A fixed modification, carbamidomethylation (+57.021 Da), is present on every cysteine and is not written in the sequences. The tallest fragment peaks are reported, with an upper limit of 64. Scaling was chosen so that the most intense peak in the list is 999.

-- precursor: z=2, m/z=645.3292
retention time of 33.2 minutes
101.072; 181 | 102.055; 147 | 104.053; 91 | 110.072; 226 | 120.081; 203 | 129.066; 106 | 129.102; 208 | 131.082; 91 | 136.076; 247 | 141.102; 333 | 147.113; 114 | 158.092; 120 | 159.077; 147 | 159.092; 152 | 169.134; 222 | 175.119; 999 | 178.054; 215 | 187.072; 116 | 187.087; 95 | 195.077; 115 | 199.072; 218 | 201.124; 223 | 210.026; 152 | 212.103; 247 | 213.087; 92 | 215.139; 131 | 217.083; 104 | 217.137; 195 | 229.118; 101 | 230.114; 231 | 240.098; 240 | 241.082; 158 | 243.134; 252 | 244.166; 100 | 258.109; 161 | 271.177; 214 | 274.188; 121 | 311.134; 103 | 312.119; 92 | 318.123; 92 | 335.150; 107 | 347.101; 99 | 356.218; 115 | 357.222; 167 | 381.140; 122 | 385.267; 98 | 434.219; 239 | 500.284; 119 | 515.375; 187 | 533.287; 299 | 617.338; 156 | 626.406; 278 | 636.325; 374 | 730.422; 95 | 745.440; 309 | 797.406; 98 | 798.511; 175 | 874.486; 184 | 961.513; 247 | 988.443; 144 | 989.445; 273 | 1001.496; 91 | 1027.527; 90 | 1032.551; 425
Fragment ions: y1 +R (175.119), y2 +C (335.150), y3 +V (434.219), y4 +V (533.287), y6 +VL (745.440), y7 +E (874.486), y8 +S (961.513), y9 +A (1032.551), b2 +QE (258.109), y1-NH3 (158.092), y2-NH3 (318.123), b2-H2O (240.098), b2-NH3 (241.082), b3-H2O (311.134), b3-NH3 (312.119), a1 (101.072), a2 (230.114), precursor-H2O²⁺ (636.325), immonium E (102.055)
Assignment: QEASEVLVVCR (prob. 0.99)
Modified residues: only the fixed ones
Share of listed intensity explained: 40%

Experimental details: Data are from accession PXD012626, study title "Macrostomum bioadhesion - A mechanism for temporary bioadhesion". The sample analysed here came from Macrostomum lignano. Sample conditions: strain: DV1; material: tail tissue; extract: deglycosylated. The proteins had been digested by trypsin. Spectra were acquired by HCD fragmentation; the instrument was Q Exactive.